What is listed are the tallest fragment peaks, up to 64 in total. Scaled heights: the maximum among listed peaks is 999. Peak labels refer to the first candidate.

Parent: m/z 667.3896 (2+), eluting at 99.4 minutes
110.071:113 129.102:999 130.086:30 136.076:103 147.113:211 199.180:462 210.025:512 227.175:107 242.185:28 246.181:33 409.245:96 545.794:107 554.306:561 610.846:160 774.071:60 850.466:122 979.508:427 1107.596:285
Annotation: 129.102 (y1-H2O), 130.086 (y1-NH3), 136.076 (immonium Y), 147.113 (y1), 199.180 (a2), 227.175 (b2), 242.185 (int LK), 246.181 (y2), 409.245 (y3), 545.794 (y9-NH3^2), 554.306 (y9^2), 610.846 (y10^2), 850.466 (y7), 979.508 (y8), 1107.596 (y9)
Suggested sequence: ILKEDVQVYVK
P(correct): 0.99
Modifications: none | Mass error: -0.5 ppm | Matched intensity: 84% | Cleavages seen: 7 of 10 | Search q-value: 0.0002 | Protein match: Acetyltransferase component of pyruvate dehydrogenase complex (aceF, Q88QZ6) | Residues the ladder does not order: D5-V8

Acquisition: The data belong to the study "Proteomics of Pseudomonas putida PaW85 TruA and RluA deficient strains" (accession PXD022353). In terms of species, the sample is from Pseudomonas putida KT2440. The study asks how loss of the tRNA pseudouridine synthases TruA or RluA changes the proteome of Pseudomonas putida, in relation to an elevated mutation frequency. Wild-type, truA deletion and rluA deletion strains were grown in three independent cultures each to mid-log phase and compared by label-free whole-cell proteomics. Digest: trypsin. Which instrument? LTQ Orbitrap XL.